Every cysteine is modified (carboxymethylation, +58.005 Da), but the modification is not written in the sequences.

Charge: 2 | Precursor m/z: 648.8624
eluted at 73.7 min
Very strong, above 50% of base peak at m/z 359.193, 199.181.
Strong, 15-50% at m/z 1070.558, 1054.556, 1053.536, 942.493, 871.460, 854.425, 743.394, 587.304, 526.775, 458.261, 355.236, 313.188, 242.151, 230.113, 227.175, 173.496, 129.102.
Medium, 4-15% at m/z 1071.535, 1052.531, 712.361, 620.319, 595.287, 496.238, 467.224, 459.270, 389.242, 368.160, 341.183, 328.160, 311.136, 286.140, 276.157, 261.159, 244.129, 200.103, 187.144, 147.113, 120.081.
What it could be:
1. LLQAQGVEVPS(+27.99)K: 90%
Chemical formula: C57H97N15O19
Precursor mass error: +1.3 ppm
Share of listed intensity explained: 72%
Cleavages seen: 8 of 11
Protein's organism: Homo sapiens
Order taken from the database: G6-V7, P10-S11
Peak assignments: y3 at 359.193; a2 at 199.181; y7 at 743.394; y9 at 942.493; int. LQA at 313.188; b2 at 227.175; y10-NH3 at 1053.536; y8 at 871.460; y10-H2O^2+ at 526.775; b3 at 355.236; y4 at 458.261; y10 at 1070.558; y1-H2O at 129.102; y8-NH3 at 854.425; y5 at 587.304; int. LQ at 242.151; y2-H2O at 244.129; y10-H2O at 1052.531; int. QA at 200.103; int. QAQ at 328.160; y3-H2O at 341.183; y1 at 147.113; int. GVE at 286.140

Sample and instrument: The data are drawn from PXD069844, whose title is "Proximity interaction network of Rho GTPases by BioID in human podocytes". Biological source: Homo sapiens. Proteins were subjected to digestion with trypsin. Instrument used: Orbitrap Fusion.